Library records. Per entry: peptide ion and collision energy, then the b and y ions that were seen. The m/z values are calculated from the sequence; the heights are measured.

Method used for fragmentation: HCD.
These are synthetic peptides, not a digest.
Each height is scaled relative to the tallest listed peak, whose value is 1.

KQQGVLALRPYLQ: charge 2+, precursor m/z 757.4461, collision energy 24
147.076   0.57 y1+
257.161   0.16 b2+
260.160   0.14 y2+
385.219   0.14 b3+
442.241   0.05 b4+
520.277   0.26 y4+
541.309   0.29 b5+
627.870   0.09 b11++
654.393   0.20 b6+
676.378   0.23 y5+
684.411   1.00 b12++
693.399   0.43 y12++
725.430   0.10 b7+
789.462   0.28 y6+
838.515   0.15 b8+
860.499   0.37 y7+
973.583   0.61 y8+
994.616   0.16 b9+
1072.651   0.10 y9+
1129.673   0.31 y10+
1257.731   0.53 y11+
1367.816   0.06 b12+
1385.790   0.11 y12+

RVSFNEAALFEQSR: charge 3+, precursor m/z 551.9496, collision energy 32
175.119   0.07 y1+
195.608   0.01 y3++
245.642   0.01 b4++
256.177   0.03 b2+
260.130   0.01 y4++
262.151   0.07 y2+
302.664   0.05 b5++
333.664   0.08 y5++
343.209   0.07 b3+
367.185   0.25 b6++
390.206   0.31 y6++
390.210   0.31 y3+
402.704   0.15 b7++
425.725   0.01 y7++
438.222   0.05 b8++
461.243   0.01 y8++
490.277   0.12 b4+
494.764   0.01 b9++
519.252   0.54 y4+
604.320   0.28 b5+
666.321   1.00 y5+
733.363   0.57 b6+
779.405   0.38 y6+
804.400   0.26 b7+
850.442   0.33 y7+
875.437   0.46 b8+
921.479   0.06 y8+
988.521   0.10 b9+
1050.521   0.01 y9+
1135.589   0.01 b10+
1264.632   0.01 b11+

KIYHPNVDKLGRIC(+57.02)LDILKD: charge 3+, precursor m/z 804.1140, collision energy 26
242.186   0.13 b2+
262.140   0.40 y2+
375.224   0.07 y3+
488.308   0.15 y4+
542.309   0.27 b4+
722.421   0.16 y12++
876.450   0.06 y7+
935.017   0.63 y16++
962.017   0.47 b16++
967.500   0.12 b8+
1003.546   0.17 y17++
1018.559   0.64 b17++
1075.101   1.00 b18++
1085.078   0.23 y18++

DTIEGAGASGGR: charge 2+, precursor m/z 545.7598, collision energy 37
175.119   0.51 y1+
217.082   0.24 b2+
289.162   0.07 y3+
504.252   0.31 y6+
575.290   0.15 y7+
632.311   1.00 y8+
761.354   0.80 y9+
874.438   0.16 y10+

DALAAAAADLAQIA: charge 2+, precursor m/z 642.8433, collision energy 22
187.071   0.27 b2+
203.139   1.00 y2+
300.155   0.37 b3+
371.193   0.47 b4+
442.230   0.56 b5+
513.267   0.31 b6+
584.304   0.58 b7+
655.341   0.47 b8+
770.368   0.28 b9+
883.452   0.40 b10+
914.494   0.23 y10+
954.489   0.59 b11+
1082.548   0.37 b12+

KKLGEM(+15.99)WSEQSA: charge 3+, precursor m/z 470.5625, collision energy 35
129.102   0.36 b2++
177.087   1.00 y2+
257.197   0.09 b2+
305.146   0.01 y3+
352.194   0.02 b6++
370.281   0.07 b3+
427.303   0.02 b4+
445.234   0.06 b7++
488.750   0.14 b8++
553.271   0.19 b9++
556.345   0.06 b5+
617.300   0.05 b10++
660.816   0.01 b11++
703.381   0.05 b6+
889.460   0.04 b7+
976.492   0.03 b8+
1105.535   0.03 b9+

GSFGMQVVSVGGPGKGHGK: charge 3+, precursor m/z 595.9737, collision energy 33
145.061   0.11 b2+
147.113   0.05 y1+
204.134   0.16 y2+
292.129   0.07 b3+
340.696   0.09 y7++
341.193   0.10 y3+
349.151   0.13 b4+
369.206   0.08 y8++
397.717   0.19 y9++
398.215   0.23 y4+
447.251   0.14 y10++
480.191   0.04 b5+
490.767   0.33 y11++
540.301   0.49 y12++
583.331   0.07 y6+
589.836   0.48 y13++
608.250   0.02 b6+
653.865   0.34 y14++
680.384   0.26 y7+
707.318   0.02 b7+
719.385   0.28 y15++
737.405   0.26 y8+
747.896   0.69 y16++
794.427   1.00 y9+
821.430   0.15 y17++
893.495   0.24 y10+
980.527   0.76 y11+
1079.596   0.43 y12+
1178.664   0.11 y13+

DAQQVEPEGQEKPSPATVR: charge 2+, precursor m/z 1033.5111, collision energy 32
175.119   0.11 y1+
187.071   0.11 b2+
274.187   0.03 y2+
315.130   0.30 b3+
375.235   0.04 y3+
443.188   0.44 b4+
446.272   0.01 y4+
542.257   0.31 b5+
543.325   0.12 y5+
585.317   0.05 y11++
630.357   0.05 y6+
649.839   0.01 y12++
671.299   0.13 b6+
698.365   0.47 y13++
727.410   0.68 y7+
762.886   0.10 y14++
812.420   0.05 y15++
855.505   0.23 y8+
876.450   0.06 y16++
897.395   0.02 b8+
940.479   0.03 y17++
975.998   0.07 y18++
984.547   0.11 y9+
1082.475   0.01 b10+
1112.606   0.05 y10+
1169.627   0.19 y11+
1298.670   0.05 y12+
1395.723   1.00 y13+
1524.765   0.32 y14+
1623.834   0.12 y15+
1751.892   0.02 y16+

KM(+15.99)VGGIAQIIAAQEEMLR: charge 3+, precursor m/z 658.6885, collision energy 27
175.119   0.43 y1+
288.203   0.29 y2+
337.189   0.11 b7++
401.218   0.39 b8++
419.243   0.07 y3+
457.760   0.52 b9++
514.302   0.19 b10++
530.776   0.14 y9++
548.286   0.19 y4+
549.821   0.26 b11++
602.333   0.28 b6+
673.370   0.17 b7+
677.329   0.24 y5+
778.411   0.11 b15++
801.429   0.89 b8+
805.387   0.38 y6+
876.424   0.66 y7+
914.513   0.53 b9+
947.461   1.00 y8+
1027.597   0.13 b10+
1060.546   0.28 y9+

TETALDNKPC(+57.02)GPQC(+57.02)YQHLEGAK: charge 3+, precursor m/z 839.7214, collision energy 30
147.113   0.11 y1+
231.098   1.00 b2+
275.171   0.28 y3+
332.145   0.35 b3+
403.182   0.12 b4+
404.214   0.21 y4+
517.298   0.15 y5+
654.357   0.18 y6+
782.416   0.10 y7+
822.867   0.45 y14++
886.914   0.11 y15++
943.935   0.14 y16++
945.479   0.10 y8+
1001.449   0.21 y17++
1057.991   0.26 y18++
1105.510   0.14 y9+
1144.033   0.12 y20++
1644.726   0.26 y14+